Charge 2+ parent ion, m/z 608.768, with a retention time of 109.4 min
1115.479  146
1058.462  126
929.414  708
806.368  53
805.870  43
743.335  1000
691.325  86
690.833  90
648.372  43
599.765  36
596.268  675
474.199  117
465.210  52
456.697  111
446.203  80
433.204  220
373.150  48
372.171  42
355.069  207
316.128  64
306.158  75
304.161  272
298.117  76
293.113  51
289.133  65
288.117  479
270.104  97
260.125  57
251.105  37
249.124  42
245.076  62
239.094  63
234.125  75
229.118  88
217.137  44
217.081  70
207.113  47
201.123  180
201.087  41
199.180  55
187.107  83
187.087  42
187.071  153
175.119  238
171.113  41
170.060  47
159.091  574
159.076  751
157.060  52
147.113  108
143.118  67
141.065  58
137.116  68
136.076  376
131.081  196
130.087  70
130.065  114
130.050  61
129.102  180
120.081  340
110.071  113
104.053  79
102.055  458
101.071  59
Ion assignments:
imm. E: 102.06
imm. F: 120.08
a2: 131.08
imm. Y: 136.08
b2-H2O: 141.07
b2: 159.08
imm. W: 159.09
y1: 175.12
GE internal: 187.07
a3: 260.13
b3: 288.12
YE internal: 293.11
EW-H2O internal: 298.12
y2: 304.16
EW internal: 316.13
y5²⁺: 372.17
GEW internal: 373.15
y3: 433.20
a4: 446.20
y6-NH3²⁺: 456.70
y6²⁺: 465.21
b4: 474.20
y4: 596.27
p-H2O²⁺: 599.77
y5: 743.34
y6: 929.41
y7: 1058.46
y8: 1115.48
Sequence: TGEWFYEER
Conf.: near certain
Mods: none; Formula: C56H73N13O18; Monoisotopic mass: 1215.5197 Da; Explained intensity: 73%; Cleavages seen: 8 of 8; Protein match: Synaptotagmin-like protein 3 (SYTL3, Q4VX76)

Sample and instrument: The material is from Homo sapiens. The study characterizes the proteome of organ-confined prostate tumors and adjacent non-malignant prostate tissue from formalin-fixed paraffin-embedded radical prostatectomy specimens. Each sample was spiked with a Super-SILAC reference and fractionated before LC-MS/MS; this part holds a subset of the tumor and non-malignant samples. Conditions of this sample: material: prostate tissue (FFPE radical prostatectomy); extract: whole cell protein extract, SAX fractionated; method: Super-SILAC spike-in reference, Q Exactive. The proteins had been digested by trypsin. MS/MS fragmentation: HCD.